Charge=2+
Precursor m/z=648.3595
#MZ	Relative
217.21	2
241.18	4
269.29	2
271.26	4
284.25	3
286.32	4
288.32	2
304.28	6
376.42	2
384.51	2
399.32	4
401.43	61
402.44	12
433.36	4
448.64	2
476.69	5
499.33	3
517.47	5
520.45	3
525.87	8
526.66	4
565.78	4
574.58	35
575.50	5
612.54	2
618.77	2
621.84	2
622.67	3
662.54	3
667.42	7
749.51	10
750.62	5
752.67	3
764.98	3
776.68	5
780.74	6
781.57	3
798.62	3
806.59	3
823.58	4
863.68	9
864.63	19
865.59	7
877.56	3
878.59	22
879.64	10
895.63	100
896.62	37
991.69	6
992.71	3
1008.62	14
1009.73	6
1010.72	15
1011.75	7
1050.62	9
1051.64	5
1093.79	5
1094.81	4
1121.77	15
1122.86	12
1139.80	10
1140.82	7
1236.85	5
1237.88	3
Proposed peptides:
* REFSFLDILR (firm, 99%)
Modified residues: none
Calculated mass: 1294.7034 Da
Precursor mass error: +0.8 ppm
Share of listed intensity explained: 66%
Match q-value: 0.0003
Protein match: TBC1 domain family member 15 (TBC1D15, Q8TC07)
Protein's organism: Homo sapiens
Peak assignments: 269.29 = b2-NH3; 271.26 = y2-NH3; 286.32 = b2; 288.32 = y2; 384.51 = y3-NH3; 401.43 = y3; 402.44 = y3 isotope; 433.36 = b3; 520.45 = b4; 612.54 = y5-NH3; 667.42 = b5; 776.68 = y6; 863.68 = y7; 877.56 = b7-H2O; 878.59 = b7-NH3; 879.64 = b7-NH3 isotope; 895.63 = b7; 896.62 = b7 isotope; 991.69 = b8-NH3; 1008.62 = b8; 1009.73 = b8 isotope; 1010.72 = y8; 1011.75 = y8 isotope; 1093.79 = a9; 1121.77 = b9; 1122.86 = b9 isotope; 1139.80 = y9; 1140.82 = y9 isotope

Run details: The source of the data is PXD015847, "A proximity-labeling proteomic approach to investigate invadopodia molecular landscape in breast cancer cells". This sample is of Homo sapiens origin. Recorded for this sample: strain: MDA-MB-231; material: cells; extract: avidin pulldown of biotinylated proteins. The digestion used trypsin. MS instrument: LTQ Orbitrap Velos. Low-resolution MS/MS; allow 0.5 m/z on fragment masses.